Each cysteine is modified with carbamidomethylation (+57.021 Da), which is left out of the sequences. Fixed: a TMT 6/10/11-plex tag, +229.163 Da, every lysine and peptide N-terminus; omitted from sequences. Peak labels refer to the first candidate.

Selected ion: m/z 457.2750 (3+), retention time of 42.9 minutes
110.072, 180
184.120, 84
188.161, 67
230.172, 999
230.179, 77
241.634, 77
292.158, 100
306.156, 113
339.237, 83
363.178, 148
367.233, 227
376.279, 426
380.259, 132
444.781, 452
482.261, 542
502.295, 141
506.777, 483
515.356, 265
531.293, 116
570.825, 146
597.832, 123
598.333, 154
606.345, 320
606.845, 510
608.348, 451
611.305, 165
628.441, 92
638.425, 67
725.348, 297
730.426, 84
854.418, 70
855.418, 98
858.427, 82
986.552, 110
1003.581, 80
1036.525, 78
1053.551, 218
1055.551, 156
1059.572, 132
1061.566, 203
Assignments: 376.279 [y(1) +K], 380.259 [y(4)++ +NIR], 444.781 [y(5)++ +E], 1003.581 [y(6) +D], 502.295 [y(6)++], 367.233 [b(1) +H], 184.120 [b(1)++], 482.261 [b(2) +D], 241.634 [b(2)++], 611.305 [b(3) +E], 306.156 [b(3)++], 725.348 [b(4) +N], 363.178 [b(4)++], 515.356 [y(2)-NH3], 628.441 [y(3)-NH3], 986.552 [y(6)-NH3], 339.237 [a(1)], 110.072 [imm H], 230.172 [cleaved tag]
Rank 1: HDENIRK [98%]
Molecular formula: C53[13C]8H102N16[15N]2O17
Precursor error: +11.1 ppm
Share of listed intensity explained: 55%
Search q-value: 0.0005
Protein match: 4Fe-4S ferredoxin-type domain-containing protein (Dhaf_2910, B8FYL0)
Precursor neutral mass: 1368.803 Da
Order taken from the database: I5-R6

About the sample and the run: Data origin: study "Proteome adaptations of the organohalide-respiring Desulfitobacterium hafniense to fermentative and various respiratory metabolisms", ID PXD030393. Sample organism: Desulfitobacterium hafniense DCB-2. Conditions of this sample: strain: DCB-2; material: cells; extract: OFF-Gel peptide fraction; fraction: 09. Proteolysis: trypsin. Instrument: Orbitrap Fusion Lumos (fragmentation by HCD).